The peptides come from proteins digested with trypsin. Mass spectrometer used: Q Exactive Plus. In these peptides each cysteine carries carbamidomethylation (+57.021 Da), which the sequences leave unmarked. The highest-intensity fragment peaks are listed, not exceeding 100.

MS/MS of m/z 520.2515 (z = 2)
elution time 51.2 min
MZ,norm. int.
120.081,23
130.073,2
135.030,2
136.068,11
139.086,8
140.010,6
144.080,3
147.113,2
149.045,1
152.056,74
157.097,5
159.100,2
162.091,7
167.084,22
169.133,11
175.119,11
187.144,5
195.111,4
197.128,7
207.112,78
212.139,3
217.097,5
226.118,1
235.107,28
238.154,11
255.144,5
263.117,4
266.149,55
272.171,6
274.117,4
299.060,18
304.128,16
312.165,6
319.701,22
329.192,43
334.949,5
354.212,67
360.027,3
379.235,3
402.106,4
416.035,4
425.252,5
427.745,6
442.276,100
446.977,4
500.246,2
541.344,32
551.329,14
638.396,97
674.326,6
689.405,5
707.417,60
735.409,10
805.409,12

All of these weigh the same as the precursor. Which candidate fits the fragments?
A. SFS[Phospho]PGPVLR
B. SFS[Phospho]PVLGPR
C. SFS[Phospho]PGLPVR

Candidate B. b and y ions matched to peaks: 7 for A, 9 for B and 7 for C.

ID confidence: firm
Ions assigned: 175.119 y1, 272.171 y2, 329.192 y3, 442.276 y4, 541.344 y5, 638.396 y6, 319.701 y6^2+, 235.107 b2, 402.106 b3, 255.144 y2-17, 312.165 y3-17, 425.252 y4-17, 707.417 y7-98, 354.212 y7-98^2+, 427.745 y8-98^2+, 217.097 b2-18, 304.128 b3-98, 500.246 b5-98, 207.112 a2, 169.133 PV-28 internal, 197.128 PV internal, 120.081 imm. F